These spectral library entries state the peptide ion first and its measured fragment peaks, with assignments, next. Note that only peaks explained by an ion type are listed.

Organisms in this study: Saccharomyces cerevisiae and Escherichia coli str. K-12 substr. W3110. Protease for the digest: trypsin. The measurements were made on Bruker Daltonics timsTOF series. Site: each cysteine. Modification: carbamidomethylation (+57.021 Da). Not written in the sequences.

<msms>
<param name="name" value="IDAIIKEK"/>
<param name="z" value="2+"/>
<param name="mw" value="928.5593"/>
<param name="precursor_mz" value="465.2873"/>
<msms>
<pt mz="201.12" I="12" assignment="a2"/>
<pt mz="229.12" I="7" assignment="b2"/>
<pt mz="258.14" I="8" assignment="y2-H2O"/>
<pt mz="300.16" I="29" assignment="b3"/>
<pt mz="404.24" I="35" assignment="y3"/>
<pt mz="517.33" I="76" assignment="y4"/>
<pt mz="630.42" I="9" assignment="y5"/>
<pt mz="701.46" I="59" assignment="y6"/>
<pt mz="816.48" I="100" assignment="y7"/>
</msms>
</msms>
Posterior probability: 98%

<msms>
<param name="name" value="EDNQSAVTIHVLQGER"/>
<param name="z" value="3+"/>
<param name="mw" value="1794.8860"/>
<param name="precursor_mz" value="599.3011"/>
<msms>
<pt mz="251.15" I="5" assignment="internal-IH"/>
<pt mz="341.11" I="14" assignment="b3-H2O"/>
<pt mz="342.10" I="4" assignment="b3-NH3"/>
<pt mz="352.20" I="24" assignment="internal-TIH"/>
<pt mz="359.12" I="5" assignment="b3"/>
<pt mz="489.24" I="13" assignment="y4"/>
<pt mz="518.29" I="7" assignment="y9-NH3 2+"/>
<pt mz="576.34" I="12" assignment="y10 2+"/>
<pt mz="602.33" I="68" assignment="y5"/>
<pt mz="646.35" I="4" assignment="y12-H2O 2+"/>
<pt mz="655.37" I="18" assignment="y12 2+"/>
<pt mz="701.39" I="58" assignment="y6"/>
<pt mz="710.38" I="5" assignment="y13-H2O 2+"/>
<pt mz="820.43" I="4" assignment="y7-H2O"/>
<pt mz="838.45" I="100" assignment="y7"/>
<pt mz="951.54" I="9" assignment="y8"/>
<pt mz="1052.58" I="53" assignment="y9"/>
<pt mz="1151.65" I="25" assignment="y10"/>
<pt mz="1222.70" I="31" assignment="y11"/>
<pt mz="1420.74" I="20" assignment="y13-NH3"/>
<pt mz="1437.77" I="9" assignment="y13"/>
</msms>
</msms>
Posterior probability: 99%